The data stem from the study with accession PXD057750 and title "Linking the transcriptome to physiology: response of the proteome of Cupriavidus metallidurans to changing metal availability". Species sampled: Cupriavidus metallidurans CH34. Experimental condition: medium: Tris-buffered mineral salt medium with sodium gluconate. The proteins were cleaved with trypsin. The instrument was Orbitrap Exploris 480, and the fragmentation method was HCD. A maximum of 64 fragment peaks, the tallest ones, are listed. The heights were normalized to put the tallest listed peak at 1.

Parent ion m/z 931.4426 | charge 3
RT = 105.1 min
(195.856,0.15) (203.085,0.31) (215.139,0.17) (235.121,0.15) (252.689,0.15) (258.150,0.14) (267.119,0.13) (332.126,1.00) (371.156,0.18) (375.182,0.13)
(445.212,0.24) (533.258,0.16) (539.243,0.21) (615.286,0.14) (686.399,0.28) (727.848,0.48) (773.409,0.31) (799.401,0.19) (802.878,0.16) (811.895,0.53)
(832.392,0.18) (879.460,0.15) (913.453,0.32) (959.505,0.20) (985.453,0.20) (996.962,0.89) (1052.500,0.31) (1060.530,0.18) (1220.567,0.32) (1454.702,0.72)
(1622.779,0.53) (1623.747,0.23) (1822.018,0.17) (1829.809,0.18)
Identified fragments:
959.505 y8
1060.530 y9 +T
1220.567 y10 +C(+57.02)
1454.702 y12 +PH
727.848 y12++
1622.779 y14 +PA
811.895 y14++
996.962 y18++
203.085 b2 +AM
332.126 b3 +E
445.212 b4 +L
802.878 y14-H2O++
1052.500 y19-NH3++
235.121 int(PH)
371.156 int(PSGE)
539.243 int(PSGEPA)
Top candidate: AMELLNQPSGEPAPHC(+57.02)TGELAEWVR
Confidence in the match: good
Alternatives: none found
Calculated monoisotopic mass: 2791.3058 Da | Error: +0.1 ppm | Share of listed intensity explained: 65% | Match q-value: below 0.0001 | Species: Cupriavidus metallidurans | Observed mass: 2791.306 Da | Stretches of unproven order: A1-M2, L5-Q7, P8-E11, P12-A13, P14-H15, G18-R25